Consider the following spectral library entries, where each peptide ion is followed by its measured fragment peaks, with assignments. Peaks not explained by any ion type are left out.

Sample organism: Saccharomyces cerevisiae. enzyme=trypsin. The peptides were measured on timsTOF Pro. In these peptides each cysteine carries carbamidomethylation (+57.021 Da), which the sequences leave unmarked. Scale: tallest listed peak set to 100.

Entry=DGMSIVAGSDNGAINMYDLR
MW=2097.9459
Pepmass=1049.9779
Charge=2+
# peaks
2098.952   100 "p" | 603.277   28 "b(6)" |
504.210   22 "b(5)" | 486.198   21 "b(5)-18" |
674.317   20 "b(7)" | 811.374   18 "y(6)" |
1595.729   13 "y(15)" | 731.340   11 "b(8)" |
403.228   11 "y(3)" | 566.288   10 "y(4)" |
575.282   10 "y(10)-17^2" | 656.301   8 "b(7)-18" |
373.117   8 "b(4)-18" | 391.130   8 "b(4)" |
585.269   6 "b(6)-18" | 818.373   6 "b(9)" |
1708.826   6 "y(16)" | 1166.567   5 "y(10)" |
476.215   4 "a(5)" | 924.455   4 "y(7)" |
288.204   3 "y(2)" | 646.325   3 "a(7)" |
800.365   3 "b(9)-18" | 1425.660   3 "y(13)" |
680.316   2 "y(5)-17" | 697.334   2 "y(5)" |
279.098   2 "int. YD"
END
Confidence: 99%